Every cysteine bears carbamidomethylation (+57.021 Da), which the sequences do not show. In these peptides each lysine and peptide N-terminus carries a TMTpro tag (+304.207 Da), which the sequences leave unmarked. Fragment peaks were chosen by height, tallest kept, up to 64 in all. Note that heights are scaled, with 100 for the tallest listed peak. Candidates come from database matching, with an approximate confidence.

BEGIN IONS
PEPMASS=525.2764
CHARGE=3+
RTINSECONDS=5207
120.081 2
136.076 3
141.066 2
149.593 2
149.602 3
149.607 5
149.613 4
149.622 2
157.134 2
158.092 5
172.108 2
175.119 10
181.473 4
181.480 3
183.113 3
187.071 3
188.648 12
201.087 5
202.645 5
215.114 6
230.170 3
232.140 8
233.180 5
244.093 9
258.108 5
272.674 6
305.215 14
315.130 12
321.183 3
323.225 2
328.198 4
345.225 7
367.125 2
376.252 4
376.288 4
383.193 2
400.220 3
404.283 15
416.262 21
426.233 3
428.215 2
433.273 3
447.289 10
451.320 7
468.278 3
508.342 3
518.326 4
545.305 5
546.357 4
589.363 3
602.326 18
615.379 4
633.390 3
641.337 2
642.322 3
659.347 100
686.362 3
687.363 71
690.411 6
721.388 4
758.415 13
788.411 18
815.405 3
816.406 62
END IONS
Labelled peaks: no ion series assigned
Likeliest peptide: none found

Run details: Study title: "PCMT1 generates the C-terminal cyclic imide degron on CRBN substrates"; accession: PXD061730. Species in the dataset: Homo sapiens and Mus musculus. The sample: run type: fraction series; material: hippocampus; tmt channels: wild type and Crbn knockout mice (4 each); fraction: 10. Cleaved with trypsin. Mass spectrometer Orbitrap Eclipse, fragmentation HCD.